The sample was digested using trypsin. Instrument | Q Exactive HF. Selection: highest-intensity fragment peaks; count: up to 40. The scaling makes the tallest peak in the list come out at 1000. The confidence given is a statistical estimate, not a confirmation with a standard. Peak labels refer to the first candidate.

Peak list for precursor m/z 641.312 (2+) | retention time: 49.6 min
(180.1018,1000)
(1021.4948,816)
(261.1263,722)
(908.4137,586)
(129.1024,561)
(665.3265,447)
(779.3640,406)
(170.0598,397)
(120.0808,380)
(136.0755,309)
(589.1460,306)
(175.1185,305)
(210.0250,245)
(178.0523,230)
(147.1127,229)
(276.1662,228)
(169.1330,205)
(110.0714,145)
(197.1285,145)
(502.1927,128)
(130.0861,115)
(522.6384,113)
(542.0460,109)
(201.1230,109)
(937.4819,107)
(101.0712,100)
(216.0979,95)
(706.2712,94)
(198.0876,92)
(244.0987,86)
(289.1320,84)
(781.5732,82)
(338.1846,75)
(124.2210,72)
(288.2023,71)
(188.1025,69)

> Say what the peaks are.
{"175.1185": "y1 +R", "276.1662": "y2 +T", "665.3265": "y5 +PYE", "779.3640": "y6 +N", "908.4137": "y7 +E", "1021.4948": "y8 +I", "261.1263": "b2 +LM[+15.9949]", "197.1285": "b2-CH4SO", "136.0755": "imm. Y"}

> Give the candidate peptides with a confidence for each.
LM[+15.9949]IENPYETR
Assignment confidence: high, 99%
Runners-up: n/a